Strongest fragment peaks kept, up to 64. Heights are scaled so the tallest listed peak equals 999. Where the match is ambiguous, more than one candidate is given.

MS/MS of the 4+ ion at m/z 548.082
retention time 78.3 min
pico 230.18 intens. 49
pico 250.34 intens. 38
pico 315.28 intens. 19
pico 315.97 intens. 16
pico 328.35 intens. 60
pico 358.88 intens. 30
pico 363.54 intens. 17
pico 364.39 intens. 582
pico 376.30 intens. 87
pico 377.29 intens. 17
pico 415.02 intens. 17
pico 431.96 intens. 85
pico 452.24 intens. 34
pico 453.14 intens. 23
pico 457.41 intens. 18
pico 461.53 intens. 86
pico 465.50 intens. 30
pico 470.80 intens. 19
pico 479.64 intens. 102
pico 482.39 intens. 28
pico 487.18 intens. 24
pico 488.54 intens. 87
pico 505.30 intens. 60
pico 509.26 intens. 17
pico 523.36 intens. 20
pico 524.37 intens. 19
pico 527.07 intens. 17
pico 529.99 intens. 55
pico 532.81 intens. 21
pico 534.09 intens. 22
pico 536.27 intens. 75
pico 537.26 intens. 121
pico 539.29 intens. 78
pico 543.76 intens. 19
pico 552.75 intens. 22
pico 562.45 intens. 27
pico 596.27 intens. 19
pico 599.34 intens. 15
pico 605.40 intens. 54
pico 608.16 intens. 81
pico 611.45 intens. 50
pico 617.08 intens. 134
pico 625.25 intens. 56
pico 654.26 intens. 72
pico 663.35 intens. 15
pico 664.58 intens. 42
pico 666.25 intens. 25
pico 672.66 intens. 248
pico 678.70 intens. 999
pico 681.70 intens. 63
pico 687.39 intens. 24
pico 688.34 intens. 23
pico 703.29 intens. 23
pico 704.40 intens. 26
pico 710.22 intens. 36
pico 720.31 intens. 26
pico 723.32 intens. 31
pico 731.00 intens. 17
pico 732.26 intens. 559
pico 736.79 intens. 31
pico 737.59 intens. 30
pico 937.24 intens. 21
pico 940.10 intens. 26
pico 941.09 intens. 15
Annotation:
| m/z | ion |
|---|---|
| 376.30 | y1 |
| 505.30 | y2 |
| 431.96 | y3++ |
| 617.08 | y6++ |
| 732.26 | y8++ |
| 364.39 | b4++ |
| 479.64 | b6++ |
| 664.58 | b9++ |
| 672.66 | y7-H2O++ |
| 488.54 | y4++ or y8+++ |
| 608.16 | b8++ or y6-H2O++ |
| 377.29 | y1 isotope |
Peptide candidates:
#1 [TMT6plex]-IRLDTEEQLK[TMT6plex]EK[TMT6plex], 0.99
Modified residues: a TMT 6/10/11-plex tag on the N-terminus, a TMT 6/10/11-plex tag on K10 and a TMT 6/10/11-plex tag on K12; Chemical formula: C88[13C]12H172N21[15N]3O29; Taxon: Homo sapiens; Observed mass: 2188.299 Da

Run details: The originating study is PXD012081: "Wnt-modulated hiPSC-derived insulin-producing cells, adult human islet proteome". Origin (species): Homo sapiens. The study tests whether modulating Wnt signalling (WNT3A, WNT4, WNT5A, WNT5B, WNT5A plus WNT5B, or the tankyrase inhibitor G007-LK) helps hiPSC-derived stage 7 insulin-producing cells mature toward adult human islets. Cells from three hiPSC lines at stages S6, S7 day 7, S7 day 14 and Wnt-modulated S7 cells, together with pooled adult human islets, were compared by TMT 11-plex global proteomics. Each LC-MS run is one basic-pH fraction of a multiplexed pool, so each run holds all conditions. Experimental condition: run type: fraction series; material: hiPSC-derived pancreatic endocrine cells and adult pancreatic islets (mixed in TMT pool); extract: basic pH reversed-phase peptide fraction. For digestion, trypsin was used. Instrument: Orbitrap Fusion, CID. The fragment scans are low resolution (about ±0.5 m/z).